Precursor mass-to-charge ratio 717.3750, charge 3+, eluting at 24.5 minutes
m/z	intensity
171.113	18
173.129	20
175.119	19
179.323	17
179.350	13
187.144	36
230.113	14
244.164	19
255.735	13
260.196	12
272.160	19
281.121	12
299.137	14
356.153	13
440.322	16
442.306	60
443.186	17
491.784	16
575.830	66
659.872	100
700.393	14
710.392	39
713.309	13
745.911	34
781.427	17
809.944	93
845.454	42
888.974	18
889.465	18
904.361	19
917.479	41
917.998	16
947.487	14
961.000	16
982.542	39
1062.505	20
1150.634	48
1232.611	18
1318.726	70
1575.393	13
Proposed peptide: AGTSGSAGAATPAPAPVKGPDELK - 99%
Modifications: none
Elemental formula: C92H152N26O33
Precursor error: +0.8 ppm
Bonds covered: 12 of 23
Protein: RRM domain-containing protein (PSYICH_LOCUS1090, A0A9P0G2U8)
Assignments: b_3 = 230.113, y_2 = 260.196, b_4-H2O = 299.137, b_5-H2O = 356.153, b_6-H2O = 443.186, y_9 2+ = 491.784, y_11 2+ = 575.830, y_13 2+ = 659.872, y_14 2+ = 710.392, b_10-H2O = 713.309, y_15 2+ = 745.911, y_16 2+ = 781.427, y_17 2+ = 809.944, y_18 2+ = 845.454, y_19 2+ = 888.974, y_20 2+ = 917.479, y_21 2+ = 961.000, y_9 = 982.542, y_11 = 1150.634, y_13 = 1318.726

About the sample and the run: Origin (species): Psylliodes chrysocephalus. Conditions of this sample: material: whole body, adult females (pool of 4). Enzyme used for proteolysis: trypsin. These are HCD spectra acquired on Q Exactive.